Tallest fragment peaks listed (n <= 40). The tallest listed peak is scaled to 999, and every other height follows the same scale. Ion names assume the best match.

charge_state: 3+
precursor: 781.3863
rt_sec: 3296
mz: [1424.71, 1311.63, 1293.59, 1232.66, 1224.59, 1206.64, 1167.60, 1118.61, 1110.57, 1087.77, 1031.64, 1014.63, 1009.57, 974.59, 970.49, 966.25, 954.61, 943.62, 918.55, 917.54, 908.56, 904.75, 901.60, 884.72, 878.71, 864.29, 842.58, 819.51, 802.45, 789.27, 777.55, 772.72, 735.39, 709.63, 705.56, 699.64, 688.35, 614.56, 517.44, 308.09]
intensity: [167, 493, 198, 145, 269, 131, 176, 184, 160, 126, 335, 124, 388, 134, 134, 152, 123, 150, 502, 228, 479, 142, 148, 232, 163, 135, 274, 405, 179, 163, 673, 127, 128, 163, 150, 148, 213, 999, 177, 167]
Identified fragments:
614.56 y6
777.55 y7
918.55 b8
1311.63 y13
908.56 y8
819.51 b7 or y16++
1009.57 y9
1031.64 b9
1224.59 y12
688.35 b6-NH3
1118.61 b10
802.45 b7-NH3
517.44 y5
1167.60 y11
1424.71 y14
1110.57 y10
705.56 b6
901.60 b8-NH3
1232.66 b12
904.75 b17-H2O++
1206.64 y12-H2O
1014.63 b9-NH3
Sequence: KDLYANNVLSGGTTMYPGIGDR - almost certain
Modified residues: none
Formula: C101H160N28O34S
Theoretical neutral mass: 2341.1372 Da
Precursor mass error: -0.1 ppm
Share of listed intensity explained: 69%
Backbone bonds with an ion: 11 of 21
Taxon: Pogona vitticeps
Neutral mass: 2341.137 Da
Order not shown by the fragments: K1-N6, N7-V8, G18-R22

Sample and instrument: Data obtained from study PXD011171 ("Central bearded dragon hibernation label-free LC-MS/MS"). Source organism: Pogona vitticeps. The proteins had been digested by trypsin. Acquired on Orbitrap Fusion Lumos. Fragments were measured at unit resolution, so match them within 0.5 m/z.